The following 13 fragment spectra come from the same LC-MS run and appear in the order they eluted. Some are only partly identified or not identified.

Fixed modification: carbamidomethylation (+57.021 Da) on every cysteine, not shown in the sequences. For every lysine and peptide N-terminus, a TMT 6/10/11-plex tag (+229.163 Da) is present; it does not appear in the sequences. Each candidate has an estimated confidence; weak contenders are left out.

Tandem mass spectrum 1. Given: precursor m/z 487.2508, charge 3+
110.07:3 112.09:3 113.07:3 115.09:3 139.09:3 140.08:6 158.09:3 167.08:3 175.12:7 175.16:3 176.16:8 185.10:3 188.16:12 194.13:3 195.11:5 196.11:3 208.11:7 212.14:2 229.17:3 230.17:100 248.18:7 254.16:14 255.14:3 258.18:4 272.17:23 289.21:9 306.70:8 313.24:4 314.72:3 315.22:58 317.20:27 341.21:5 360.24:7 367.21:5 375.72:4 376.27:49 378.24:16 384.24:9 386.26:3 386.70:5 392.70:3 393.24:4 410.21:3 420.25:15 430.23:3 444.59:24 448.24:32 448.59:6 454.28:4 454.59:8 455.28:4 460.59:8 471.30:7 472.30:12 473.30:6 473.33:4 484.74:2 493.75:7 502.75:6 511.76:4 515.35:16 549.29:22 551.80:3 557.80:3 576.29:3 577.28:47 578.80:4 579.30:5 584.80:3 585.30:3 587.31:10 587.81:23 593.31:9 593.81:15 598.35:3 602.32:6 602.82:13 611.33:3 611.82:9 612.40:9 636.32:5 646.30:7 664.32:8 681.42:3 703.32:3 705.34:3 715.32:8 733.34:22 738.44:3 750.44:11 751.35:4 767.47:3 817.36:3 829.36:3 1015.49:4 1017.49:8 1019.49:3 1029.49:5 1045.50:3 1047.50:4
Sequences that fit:
  SMESS[+79.9663]PRK [0.98]
PTMs: phosphorylation on S5 | Elemental formula: C52[13C]8H105N14[15N]2O21PS | Theoretical neutral mass: 1458.7308 Da | Backbone bonds with an ion: 6 of 7 | Neutral mass: 1458.731 Da
What each peak is: 376.27 -> y1+; 315.22 -> y3++; 317.20 -> b1+; 448.24 -> b2+; 577.28 -> b3+; 664.32 -> b4+; 515.35 -> y2-NH3+; 258.18 -> y2-NH3++; 612.40 -> y3-NH3+; 306.70 -> y3-NH3++; 393.24 -> y5-H3PO4++; 430.23 -> b2-H2O+; 646.30 -> b4-H2O+; 733.34 -> b5-H3PO4+; 493.75 -> b7-H3PO4++; 289.21 -> a1+; 420.25 -> a2+; 549.29 -> a3+; 636.32 -> a4+; 454.59 -> precursor-H3PO4+++; 112.09 -> imm R-NH3; 230.17 -> whole tag

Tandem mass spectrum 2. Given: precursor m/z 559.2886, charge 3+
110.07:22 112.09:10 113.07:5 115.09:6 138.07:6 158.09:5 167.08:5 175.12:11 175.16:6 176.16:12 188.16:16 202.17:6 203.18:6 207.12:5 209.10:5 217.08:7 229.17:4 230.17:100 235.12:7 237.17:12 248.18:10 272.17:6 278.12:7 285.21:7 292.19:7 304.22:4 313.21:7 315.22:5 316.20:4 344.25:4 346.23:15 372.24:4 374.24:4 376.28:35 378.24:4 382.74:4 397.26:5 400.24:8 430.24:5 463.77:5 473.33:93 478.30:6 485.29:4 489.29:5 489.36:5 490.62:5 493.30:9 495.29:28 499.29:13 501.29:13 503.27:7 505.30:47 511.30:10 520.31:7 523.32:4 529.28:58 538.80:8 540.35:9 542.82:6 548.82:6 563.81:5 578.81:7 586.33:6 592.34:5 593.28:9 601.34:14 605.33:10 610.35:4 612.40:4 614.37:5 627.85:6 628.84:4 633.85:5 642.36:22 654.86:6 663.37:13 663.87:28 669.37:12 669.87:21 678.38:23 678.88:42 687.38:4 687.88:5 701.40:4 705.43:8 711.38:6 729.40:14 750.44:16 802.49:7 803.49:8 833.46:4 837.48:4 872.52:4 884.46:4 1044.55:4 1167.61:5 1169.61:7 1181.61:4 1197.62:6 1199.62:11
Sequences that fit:
  M[+15.9949]SELS[+79.9663]SSRPK [0.95]
PTMs: oxidation on M1 and phosphorylation on S5 | Elemental formula: C61[13C]8H121N16[15N]2O25PS | Theoretical neutral mass: 1674.8418 Da | Backbone bonds with an ion: 5 of 9 | Neutral mass: 1674.844 Da
What each peak is: 376.28 -> y1+; 473.33 -> y2+; 237.17 -> y2++; 315.22 -> y3++; 803.49 -> y5+; 593.28 -> b3+; 612.40 -> y3-NH3+; 872.52 -> y6-H3PO4+; 493.30 -> y7-H3PO4++; 601.34 -> y9-H3PO4++; 400.24 -> b2-CH4SO+; 529.28 -> b3-CH4SO+; 642.36 -> b4-CH4SO+; 112.09 -> imm R-NH3; 230.17 -> whole tag

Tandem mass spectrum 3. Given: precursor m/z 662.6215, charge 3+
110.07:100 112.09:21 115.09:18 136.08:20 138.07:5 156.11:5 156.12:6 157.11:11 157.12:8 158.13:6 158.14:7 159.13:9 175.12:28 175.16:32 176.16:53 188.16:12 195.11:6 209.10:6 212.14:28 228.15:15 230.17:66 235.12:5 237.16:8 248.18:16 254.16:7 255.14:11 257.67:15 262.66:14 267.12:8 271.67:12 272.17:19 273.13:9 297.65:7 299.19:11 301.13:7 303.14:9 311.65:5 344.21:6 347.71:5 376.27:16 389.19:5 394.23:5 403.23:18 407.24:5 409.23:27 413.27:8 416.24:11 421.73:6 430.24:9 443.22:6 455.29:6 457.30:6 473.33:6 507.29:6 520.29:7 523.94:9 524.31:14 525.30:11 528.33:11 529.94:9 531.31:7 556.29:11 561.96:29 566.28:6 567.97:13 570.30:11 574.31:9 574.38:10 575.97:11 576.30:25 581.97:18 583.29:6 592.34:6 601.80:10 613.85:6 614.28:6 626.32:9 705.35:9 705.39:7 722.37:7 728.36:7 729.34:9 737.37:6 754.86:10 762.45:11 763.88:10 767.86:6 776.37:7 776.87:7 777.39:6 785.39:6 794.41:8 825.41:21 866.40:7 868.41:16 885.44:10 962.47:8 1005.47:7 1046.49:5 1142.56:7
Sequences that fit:
  S[+79.9663]RS[+79.9663]PMHYM[+15.9949]YRPR [0.50]
  S[+79.9663]RSPMHY[+79.9663]M[+15.9949]YRPR [0.20]
  SRS[+79.9663]PMHY[+79.9663]M[+15.9949]YRPR [0.05]
  S[+79.9663]RSPMHYM[+15.9949]Y[+79.9663]RPR [0.05]
  something unlisted [0.20]
Neutral mass: 1984.843 Da
What each peak is for the first candidate: 175.12 -> y1+; 272.17 -> y2+; 157.11 -> y1-H2O+; 254.16 -> y2-H2O+; 255.14 -> y2-NH3+; 574.31 -> y4-NH3+; 455.29 -> b2-H3PO4+; 228.15 -> b2-H3PO4++; 311.65 -> b3-H3PO4++; 110.07 -> imm H; 112.09 -> imm R-NH3; 136.08 -> imm Y; 230.17 -> whole tag

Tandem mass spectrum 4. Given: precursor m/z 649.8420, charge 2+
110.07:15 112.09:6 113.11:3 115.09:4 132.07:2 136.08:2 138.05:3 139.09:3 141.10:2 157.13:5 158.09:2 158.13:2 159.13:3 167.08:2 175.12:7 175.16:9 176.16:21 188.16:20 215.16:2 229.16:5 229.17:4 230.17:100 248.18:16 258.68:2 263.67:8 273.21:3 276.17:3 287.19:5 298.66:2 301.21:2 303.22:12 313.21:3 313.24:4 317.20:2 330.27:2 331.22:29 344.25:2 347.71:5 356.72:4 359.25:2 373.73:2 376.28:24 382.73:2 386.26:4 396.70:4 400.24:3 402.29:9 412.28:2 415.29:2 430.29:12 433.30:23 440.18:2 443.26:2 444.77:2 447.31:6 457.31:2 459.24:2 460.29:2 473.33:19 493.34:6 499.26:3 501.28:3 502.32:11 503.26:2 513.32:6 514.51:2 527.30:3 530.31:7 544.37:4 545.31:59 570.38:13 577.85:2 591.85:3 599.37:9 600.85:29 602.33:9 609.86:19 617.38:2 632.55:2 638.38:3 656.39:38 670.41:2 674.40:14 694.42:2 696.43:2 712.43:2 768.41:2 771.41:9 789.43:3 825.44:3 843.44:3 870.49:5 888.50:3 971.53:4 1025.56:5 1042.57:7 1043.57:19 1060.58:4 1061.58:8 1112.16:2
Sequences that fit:
  TVDGPS[+79.9663]GK [0.99]
PTMs: phosphorylation on S6 | Elemental formula: C47[13C]8H94N11[15N]2O20P | Theoretical neutral mass: 1297.6685 Da | Backbone bonds with an ion: 6 of 7 | Neutral mass: 1297.669 Da
What each peak is: 376.28 -> y1+; 433.30 -> y2+; 331.22 -> b1+; 430.29 -> b2+; 545.31 -> b3+; 602.33 -> b4+; 359.25 -> y1-NH3+; 415.29 -> y2-H2O+; 502.32 -> y3-H3PO4+; 599.37 -> y4-H3PO4+; 656.39 -> y5-H3PO4+; 771.41 -> y6-H3PO4+; 870.49 -> y7-H3PO4+; 412.28 -> b2-H2O+; 527.30 -> b3-H2O+; 768.41 -> b6-H3PO4+; 303.22 -> a1+; 402.29 -> a2+; 600.85 -> precursor-H3PO4++; 230.17 -> whole tag

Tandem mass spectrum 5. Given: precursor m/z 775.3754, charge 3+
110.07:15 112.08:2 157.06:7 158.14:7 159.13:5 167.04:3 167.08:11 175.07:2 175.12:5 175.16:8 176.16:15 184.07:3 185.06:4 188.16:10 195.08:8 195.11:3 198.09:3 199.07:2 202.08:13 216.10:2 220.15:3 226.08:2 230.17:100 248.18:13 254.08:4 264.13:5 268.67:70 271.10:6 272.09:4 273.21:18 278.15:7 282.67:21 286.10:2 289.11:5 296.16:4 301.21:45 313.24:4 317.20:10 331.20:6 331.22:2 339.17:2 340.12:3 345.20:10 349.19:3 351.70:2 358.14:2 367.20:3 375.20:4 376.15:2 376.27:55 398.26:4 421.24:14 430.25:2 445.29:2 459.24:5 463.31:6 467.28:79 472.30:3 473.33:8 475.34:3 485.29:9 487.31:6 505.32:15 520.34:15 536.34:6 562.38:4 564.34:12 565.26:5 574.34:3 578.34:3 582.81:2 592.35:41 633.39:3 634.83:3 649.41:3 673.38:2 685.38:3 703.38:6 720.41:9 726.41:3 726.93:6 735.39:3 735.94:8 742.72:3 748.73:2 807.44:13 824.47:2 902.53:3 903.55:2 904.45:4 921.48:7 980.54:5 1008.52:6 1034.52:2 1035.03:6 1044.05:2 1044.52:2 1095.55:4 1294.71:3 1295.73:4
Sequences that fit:
  APS[+79.9663]PPPTASNSSNSQSEK [0.99]
PTMs: phosphorylation on S3 | Elemental formula: C88[13C]8H157N24[15N]2O38P | Theoretical neutral mass: 2323.1099 Da | Backbone bonds with an ion: 11 of 17 | Neutral mass: 2323.104 Da
What each peak is: 376.27 -> y1+; 505.32 -> y2+; 592.35 -> y3+; 720.41 -> y4+; 807.44 -> y5+; 921.48 -> y6+; 1008.52 -> y7+; 1095.55 -> y8+; 301.21 -> b1+; 398.26 -> b2+; 565.26 -> b3+; 487.31 -> y2-H2O+; 574.34 -> y3-H2O+; 703.38 -> y4-NH3+; 351.70 -> y4-H2O++; 904.45 -> y6-NH3+; 467.28 -> b3-H3PO4+; 564.34 -> b4-H3PO4+; 273.21 -> a1+; 742.72 -> precursor-H3PO4+++; 271.10 -> SNS-H2O internal; 278.15 -> PPT-H2O internal; 289.11 -> SNS internal; 296.16 -> PPT internal; 367.20 -> PPTA internal; 376.15 -> SNSS internal; 230.17 -> whole tag

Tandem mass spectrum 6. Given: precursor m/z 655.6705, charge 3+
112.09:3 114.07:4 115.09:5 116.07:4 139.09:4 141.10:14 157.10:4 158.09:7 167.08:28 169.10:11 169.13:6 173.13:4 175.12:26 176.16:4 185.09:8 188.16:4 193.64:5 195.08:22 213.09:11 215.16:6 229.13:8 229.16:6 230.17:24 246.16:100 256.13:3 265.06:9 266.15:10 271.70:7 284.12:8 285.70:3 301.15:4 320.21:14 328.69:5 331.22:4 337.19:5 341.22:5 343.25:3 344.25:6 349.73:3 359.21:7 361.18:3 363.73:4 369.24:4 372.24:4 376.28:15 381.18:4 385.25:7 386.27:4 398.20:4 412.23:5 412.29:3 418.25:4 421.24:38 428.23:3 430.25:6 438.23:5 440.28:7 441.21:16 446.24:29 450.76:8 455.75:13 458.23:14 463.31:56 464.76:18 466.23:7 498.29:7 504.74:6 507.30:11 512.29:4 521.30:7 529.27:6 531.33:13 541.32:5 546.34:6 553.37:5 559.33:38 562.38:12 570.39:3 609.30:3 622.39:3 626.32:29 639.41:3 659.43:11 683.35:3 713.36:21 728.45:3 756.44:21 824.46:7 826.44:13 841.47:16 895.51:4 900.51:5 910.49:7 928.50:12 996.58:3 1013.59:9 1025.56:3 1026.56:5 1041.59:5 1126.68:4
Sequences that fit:
  RALS[+79.9663]SDSILSPAPDAR [0.95]
  RALSS[+79.9663]DSILSPAPDAR [0.05]
PTMs: phosphorylation on S4 | Elemental formula: C77[13C]4H139N23[15N]O30P | Theoretical neutral mass: 1963.9931 Da | Backbone bonds with an ion: 12 of 15 | Neutral mass: 1963.990 Da
What each peak is for the first candidate: 175.12 -> y1+; 246.16 -> y2+; 361.18 -> y3+; 458.23 -> y4+; 529.27 -> y5+; 626.32 -> y6+; 713.36 -> y7+; 826.44 -> y8+; 1026.56 -> y10+; 386.27 -> b1+; 193.64 -> b1++; 229.16 -> b2++; 570.39 -> b3+; 285.70 -> b3++; 158.09 -> y1-NH3+; 229.13 -> y2-NH3+; 441.21 -> y4-NH3+; 609.30 -> y6-NH3+; 440.28 -> b2-NH3+; 553.37 -> b3-NH3+; 639.41 -> b4-H3PO4+; 320.21 -> b4-H3PO4++; 363.73 -> b5-H3PO4++; 841.47 -> b6-H3PO4+; 421.24 -> b6-H3PO4++; 928.50 -> b7-H3PO4+; 464.76 -> b7-H3PO4++; 504.74 -> b7-H2O++; 1041.59 -> b8-H3PO4+; 521.30 -> b8-H3PO4++; 141.10 -> PA-CO internal; 157.10 -> SP-CO internal; 167.08 -> SP-H2O internal; 169.10 -> PA internal; 185.09 -> SP internal; 213.09 -> PD internal; 256.13 -> SPA internal; 266.15 -> PAP internal; 284.12 -> APD internal; 381.18 -> PAPD internal; 112.09 -> imm R-NH3; 230.17 -> whole tag

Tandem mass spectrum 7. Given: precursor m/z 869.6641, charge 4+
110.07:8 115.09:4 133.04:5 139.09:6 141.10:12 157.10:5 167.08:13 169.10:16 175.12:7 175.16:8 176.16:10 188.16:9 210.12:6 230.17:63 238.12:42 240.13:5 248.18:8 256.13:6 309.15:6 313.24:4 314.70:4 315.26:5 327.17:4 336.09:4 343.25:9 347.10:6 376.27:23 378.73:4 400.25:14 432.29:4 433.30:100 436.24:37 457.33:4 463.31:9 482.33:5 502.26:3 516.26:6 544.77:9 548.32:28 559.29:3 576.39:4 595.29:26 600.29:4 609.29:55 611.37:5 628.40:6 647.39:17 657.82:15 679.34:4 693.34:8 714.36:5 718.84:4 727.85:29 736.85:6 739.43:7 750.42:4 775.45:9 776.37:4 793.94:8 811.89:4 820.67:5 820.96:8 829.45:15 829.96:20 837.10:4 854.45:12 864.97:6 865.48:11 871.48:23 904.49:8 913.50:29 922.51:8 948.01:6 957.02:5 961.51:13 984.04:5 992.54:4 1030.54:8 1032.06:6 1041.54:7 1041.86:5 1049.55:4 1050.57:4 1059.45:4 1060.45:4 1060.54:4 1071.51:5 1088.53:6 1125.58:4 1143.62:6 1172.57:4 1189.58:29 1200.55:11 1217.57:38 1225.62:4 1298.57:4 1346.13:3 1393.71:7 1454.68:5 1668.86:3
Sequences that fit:
  LREQDCGEPAS[+79.9663]PAASISRLS[+79.9663]GEQVDGK [0.80]
  LREQDCGEPAS[+79.9663]PAASIS[+79.9663]RLSGEQVDGK [0.15]
Neutral mass: 3474.627 Da
What each peak is for the first candidate: 376.27 -> y1+; 433.30 -> y2+; 548.32 -> y3+; 647.39 -> y4+; 775.45 -> y5+; 904.49 -> y6+; 961.51 -> y7+; 343.25 -> b1+; 628.40 -> b3+; 314.70 -> b3++; 378.73 -> b4++; 871.48 -> b5+; 436.24 -> b5++; 516.26 -> b6++; 1088.53 -> b7+; 544.77 -> b7++; 1217.57 -> b8+; 609.29 -> b8++; 657.82 -> b9++; 693.34 -> b10++; 1030.54 -> y8-H3PO4+; 1143.62 -> y9-H3PO4+; 750.42 -> y12-H3PO4++; 793.94 -> y13-H3PO4++; 829.45 -> y14-H3PO4++; 864.97 -> y15-H3PO4++; 913.50 -> y16-H3PO4++; 482.33 -> b2-NH3+; 611.37 -> b3-NH3+; 739.43 -> b4-NH3+; 854.45 -> b5-NH3+; 1071.51 -> b7-NH3+; 1200.55 -> b8-NH3+; 600.29 -> b8-H2O++; 1454.68 -> b11-H3PO4+; 727.85 -> b11-H3PO4++; 776.37 -> b12-H3PO4++; 811.89 -> b13-H3PO4++; 1125.58 -> b19-H3PO4++; 315.26 -> a1+; 1060.54 -> a7+; 1189.58 -> a8+; 141.10 -> PA-CO internal; 169.10 -> PA internal; 240.13 -> PAA internal; 327.17 -> PAAS internal; 336.09 -> PAS[+79.9663] internal; 347.10 -> CGE internal; 133.04 -> imm C(cam); 230.17 -> whole tag; 829.96 -> y14-H3PO4++ M+1; 865.48 -> y15-H3PO4++ M+1

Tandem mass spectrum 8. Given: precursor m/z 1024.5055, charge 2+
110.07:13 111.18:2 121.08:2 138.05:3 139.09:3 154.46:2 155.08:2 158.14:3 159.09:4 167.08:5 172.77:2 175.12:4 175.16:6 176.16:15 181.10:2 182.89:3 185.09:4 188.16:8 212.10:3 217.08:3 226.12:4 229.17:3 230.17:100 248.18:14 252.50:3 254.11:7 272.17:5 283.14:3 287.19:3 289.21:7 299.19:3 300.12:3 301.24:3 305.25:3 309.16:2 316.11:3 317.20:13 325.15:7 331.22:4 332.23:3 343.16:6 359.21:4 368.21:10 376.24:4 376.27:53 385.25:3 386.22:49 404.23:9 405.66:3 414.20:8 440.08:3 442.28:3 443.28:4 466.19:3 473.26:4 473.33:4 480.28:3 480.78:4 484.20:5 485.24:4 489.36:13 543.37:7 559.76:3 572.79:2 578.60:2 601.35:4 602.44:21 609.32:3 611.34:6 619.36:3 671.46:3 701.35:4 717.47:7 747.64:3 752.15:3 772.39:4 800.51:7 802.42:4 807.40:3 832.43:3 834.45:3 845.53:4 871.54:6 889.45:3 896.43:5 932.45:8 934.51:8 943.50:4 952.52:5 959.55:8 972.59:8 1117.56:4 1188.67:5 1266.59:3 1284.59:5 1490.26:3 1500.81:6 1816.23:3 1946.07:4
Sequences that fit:
  SS[+79.9663]PQSTDTAM[+15.9949]DLLK [0.80]
  SSPQSTDT[+79.9663]AM[+15.9949]DLLK [0.15]
Neutral mass: 2046.996 Da
What each peak is for the first candidate: 376.27 -> y1+; 489.36 -> y2+; 602.44 -> y3+; 717.47 -> y4+; 317.20 -> b1+; 484.20 -> b2+; 800.51 -> y5-CH4SO+; 871.54 -> y6-CH4SO+; 972.59 -> y7-CH4SO+; 1188.67 -> y9-CH4SO+; 1500.81 -> y12-CH4SO+; 386.22 -> b2-H3PO4+; 466.19 -> b2-H2O+; 611.34 -> b4-H3PO4+; 289.21 -> a1+; 414.20 -> PQST internal; 230.17 -> whole tag

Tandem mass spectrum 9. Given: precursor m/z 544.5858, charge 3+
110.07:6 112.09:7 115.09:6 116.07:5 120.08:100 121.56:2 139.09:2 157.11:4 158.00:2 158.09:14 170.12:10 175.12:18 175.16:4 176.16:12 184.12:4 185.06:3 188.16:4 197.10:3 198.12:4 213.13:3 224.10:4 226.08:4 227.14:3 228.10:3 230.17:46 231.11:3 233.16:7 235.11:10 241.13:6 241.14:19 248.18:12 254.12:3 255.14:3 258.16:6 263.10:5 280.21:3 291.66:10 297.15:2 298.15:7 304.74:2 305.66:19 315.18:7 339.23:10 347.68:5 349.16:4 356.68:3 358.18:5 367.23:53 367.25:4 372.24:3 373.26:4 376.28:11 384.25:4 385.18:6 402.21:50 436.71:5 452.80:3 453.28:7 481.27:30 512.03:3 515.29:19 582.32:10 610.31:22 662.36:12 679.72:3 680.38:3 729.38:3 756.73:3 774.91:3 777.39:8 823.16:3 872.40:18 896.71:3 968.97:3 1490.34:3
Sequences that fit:
  HNEFDFISGT[+79.9663]R [0.80]
  HNEFDFIS[+79.9663]GTR [0.15]
Neutral mass: 1630.736 Da
What each peak is for the first candidate: 175.12 -> y1+; 367.23 -> b1+; 184.12 -> b1++; 481.27 -> b2+; 241.14 -> b2++; 610.31 -> b3+; 305.66 -> b3++; 872.40 -> b5+; 436.71 -> b5++; 157.11 -> y1-H2O+; 158.09 -> y1-NH3+; 258.16 -> y2-H3PO4+; 315.18 -> y3-H3PO4+; 402.21 -> y4-H3PO4+; 515.29 -> y5-H3PO4+; 662.36 -> y6-H3PO4+; 777.39 -> y7-H3PO4+; 297.15 -> b3-NH3++; 339.23 -> a1+; 453.28 -> a2+; 582.32 -> a3+; 235.11 -> FD-CO internal; 263.10 -> FD internal; 110.07 -> imm H; 112.09 -> imm R-NH3; 120.08 -> imm F; 230.17 -> whole tag

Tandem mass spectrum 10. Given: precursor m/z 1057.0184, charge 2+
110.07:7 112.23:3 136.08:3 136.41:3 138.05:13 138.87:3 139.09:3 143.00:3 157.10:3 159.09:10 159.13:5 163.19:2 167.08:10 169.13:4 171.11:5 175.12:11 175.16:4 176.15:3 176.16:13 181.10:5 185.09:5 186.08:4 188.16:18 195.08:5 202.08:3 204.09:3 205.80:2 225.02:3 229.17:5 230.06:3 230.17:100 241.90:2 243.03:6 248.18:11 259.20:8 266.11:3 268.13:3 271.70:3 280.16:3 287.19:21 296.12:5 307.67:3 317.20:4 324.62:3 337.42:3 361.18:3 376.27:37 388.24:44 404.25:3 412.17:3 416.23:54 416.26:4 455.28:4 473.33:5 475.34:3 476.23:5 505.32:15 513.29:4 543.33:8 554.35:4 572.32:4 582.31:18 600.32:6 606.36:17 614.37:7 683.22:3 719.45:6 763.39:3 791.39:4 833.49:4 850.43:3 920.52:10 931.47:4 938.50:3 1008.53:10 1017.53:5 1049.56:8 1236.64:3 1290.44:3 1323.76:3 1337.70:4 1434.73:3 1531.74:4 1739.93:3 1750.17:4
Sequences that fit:
  GEPSPT[+79.9663]WESNITEK [0.80]
  GEPS[+79.9663]PTWESNITEK [0.20]
Neutral mass: 2112.022 Da
What each peak is for the first candidate: 376.27 -> y1+; 505.32 -> y2+; 606.36 -> y3+; 719.45 -> y4+; 833.49 -> y5+; 920.52 -> y6+; 1049.56 -> y7+; 287.19 -> b1+; 416.23 -> b2+; 513.29 -> b3+; 600.32 -> b4+; 582.31 -> b4-H2O+; 259.20 -> a1+; 388.24 -> a2+; 572.32 -> a4+; 159.09 -> imm W; 230.17 -> whole tag

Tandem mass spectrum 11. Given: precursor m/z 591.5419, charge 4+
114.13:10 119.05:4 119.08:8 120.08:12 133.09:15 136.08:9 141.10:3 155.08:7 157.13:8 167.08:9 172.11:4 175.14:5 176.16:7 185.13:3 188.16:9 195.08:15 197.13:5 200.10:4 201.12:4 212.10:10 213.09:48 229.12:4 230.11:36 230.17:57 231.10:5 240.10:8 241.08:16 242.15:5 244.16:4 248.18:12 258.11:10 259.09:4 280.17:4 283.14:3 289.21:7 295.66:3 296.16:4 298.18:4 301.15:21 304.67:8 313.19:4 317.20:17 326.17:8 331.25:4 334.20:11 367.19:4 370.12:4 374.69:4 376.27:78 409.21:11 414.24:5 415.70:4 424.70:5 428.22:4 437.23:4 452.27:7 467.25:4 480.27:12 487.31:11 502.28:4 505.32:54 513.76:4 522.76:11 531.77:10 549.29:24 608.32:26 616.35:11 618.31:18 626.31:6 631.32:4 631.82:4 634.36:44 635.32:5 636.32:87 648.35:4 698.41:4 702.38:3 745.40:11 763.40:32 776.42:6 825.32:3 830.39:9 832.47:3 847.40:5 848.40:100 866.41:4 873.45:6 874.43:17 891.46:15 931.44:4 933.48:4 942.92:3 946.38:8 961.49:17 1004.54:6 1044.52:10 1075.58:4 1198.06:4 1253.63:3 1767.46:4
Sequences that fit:
  SYS[+79.9663]SPDITQAIQEEEK [0.55]
  SYSS[+79.9663]PDITQAIQEEEK [0.45]
Neutral mass: 2362.138 Da
What each peak is for the first candidate: 376.27 -> y1+; 505.32 -> y2+; 634.36 -> y3+; 763.40 -> y4+; 891.46 -> y5+; 1004.54 -> y6+; 1075.58 -> y7+; 317.20 -> b1+; 480.27 -> b2+; 946.38 -> b6+; 487.31 -> y2-H2O+; 244.16 -> y2-H2O++; 616.35 -> y3-H2O+; 745.40 -> y4-H2O+; 873.45 -> y5-H2O+; 874.43 -> y5-NH3+; 437.23 -> y5-H2O++; 549.29 -> b3-H3PO4+; 636.32 -> b4-H3PO4+; 848.40 -> b6-H3PO4+; 961.49 -> b7-H3PO4+; 289.21 -> a1+; 452.27 -> a2+; 157.13 -> AI-CO internal; 172.11 -> QA-CO internal; 185.13 -> AI internal; 200.10 -> QA internal; 201.12 -> DI-CO internal; 212.10 -> TQ-H2O internal; 213.09 -> PD internal; 229.12 -> DI internal; 230.11 -> TQ internal; 231.10 -> EE-CO internal; 240.10 -> QE-H2O internal; 241.08 -> EE-H2O internal; 242.15 -> IQ internal; 258.11 -> QE internal; 259.09 -> EE internal; 283.14 -> TQA-H2O internal; 301.15 -> TQA internal; 313.19 -> QAI internal; 326.17 -> PDI internal; 414.24 -> ITQA internal; 626.31 -> PDITQA internal; 136.08 -> imm Y; 230.17 -> whole tag

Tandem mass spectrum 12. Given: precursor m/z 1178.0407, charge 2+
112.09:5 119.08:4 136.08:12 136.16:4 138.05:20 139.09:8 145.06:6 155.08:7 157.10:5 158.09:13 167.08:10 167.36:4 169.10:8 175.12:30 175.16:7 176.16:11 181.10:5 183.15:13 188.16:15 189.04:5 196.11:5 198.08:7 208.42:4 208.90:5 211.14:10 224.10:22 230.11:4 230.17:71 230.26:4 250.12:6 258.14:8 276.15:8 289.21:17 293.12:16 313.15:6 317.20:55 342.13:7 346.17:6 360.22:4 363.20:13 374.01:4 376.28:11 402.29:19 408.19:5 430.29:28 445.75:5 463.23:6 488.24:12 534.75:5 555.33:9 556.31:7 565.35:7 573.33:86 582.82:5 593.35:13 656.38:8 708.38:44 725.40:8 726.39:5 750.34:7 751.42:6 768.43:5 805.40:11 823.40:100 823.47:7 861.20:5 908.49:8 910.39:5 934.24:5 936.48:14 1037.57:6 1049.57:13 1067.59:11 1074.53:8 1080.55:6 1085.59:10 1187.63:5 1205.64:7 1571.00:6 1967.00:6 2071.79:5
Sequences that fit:
  SIYDDISS[+79.9663]PGLGST[+79.9663]PLTSR [0.50]
  SIYDDIS[+79.9663]S[+79.9663]PGLGSTPLTSR [0.30]
  SIYDDIS[+79.9663]SPGLGST[+79.9663]PLTSR [0.10]
Neutral mass: 2354.067 Da
What each peak is for the first candidate: 175.12 -> y1+; 363.20 -> y3+; 573.33 -> y5+; 534.75 -> y10++; 317.20 -> b1+; 430.29 -> b2+; 593.35 -> b3+; 708.38 -> b4+; 823.40 -> b5+; 936.48 -> b6+; 158.09 -> y1-NH3+; 346.17 -> y3-NH3+; 555.33 -> y5-H2O+; 556.31 -> y5-NH3+; 656.38 -> y6-H3PO4+; 1067.59 -> y11-H3PO4+; 805.40 -> b5-H2O+; 289.21 -> a1+; 402.29 -> a2+; 565.35 -> a3+; 908.49 -> a6+; 145.06 -> GS internal; 155.08 -> PG internal; 183.15 -> PL-CO internal; 211.14 -> PL internal; 258.14 -> LGS internal; 112.09 -> imm R-NH3; 136.08 -> imm Y; 230.17 -> whole tag

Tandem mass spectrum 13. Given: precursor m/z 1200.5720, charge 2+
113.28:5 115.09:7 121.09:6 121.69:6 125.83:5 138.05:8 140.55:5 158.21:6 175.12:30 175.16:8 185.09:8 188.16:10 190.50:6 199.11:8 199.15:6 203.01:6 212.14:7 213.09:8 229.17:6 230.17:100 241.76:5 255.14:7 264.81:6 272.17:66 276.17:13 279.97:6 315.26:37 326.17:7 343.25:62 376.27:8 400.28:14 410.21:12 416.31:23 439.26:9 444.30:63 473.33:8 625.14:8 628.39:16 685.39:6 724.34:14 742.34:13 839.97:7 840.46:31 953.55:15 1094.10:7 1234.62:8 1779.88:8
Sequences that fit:
  LTPSPDIIVLS[+79.9663]DNEASS[+79.9663]PR [0.85]
  LTPSPDIIVLS[+79.9663]DNEAS[+79.9663]SPR [0.05]
PTMs: phosphorylation on S11 and phosphorylation on S17 | Elemental formula: C94[13C]4H165N24[15N]O40P2 | Theoretical neutral mass: 2399.1225 Da | Backbone bonds with an ion: 7 of 18 | Neutral mass: 2399.129 Da
What each peak is for the first candidate: 175.12 -> y1+; 272.17 -> y2+; 343.25 -> b1+; 444.30 -> b2+; 628.39 -> b4+; 840.46 -> b6+; 953.55 -> b7+; 255.14 -> y2-NH3+; 742.34 -> y7-H3PO4+; 315.26 -> a1+; 416.31 -> a2+; 185.09 -> PS internal; 199.11 -> TP internal; 213.09 -> PD internal; 326.17 -> PDI internal; 439.26 -> PDII internal; 230.17 -> whole tag

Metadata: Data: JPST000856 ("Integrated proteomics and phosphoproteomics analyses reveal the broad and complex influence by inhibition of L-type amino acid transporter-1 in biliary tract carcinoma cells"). The sample under study is from Homo sapiens. Cells treated with JPH203 for 1 day; proteins digested, TMT-labelled, phosphopeptides enriched by immobilized metal affinity chromatography (IMAC) or whole proteome analysed; fractionated; LC-MS/MS on Q Exactive with MS2-based TMT quantitation. Digestion enzyme: trypsin. Instrument for these spectra: Q Exactive.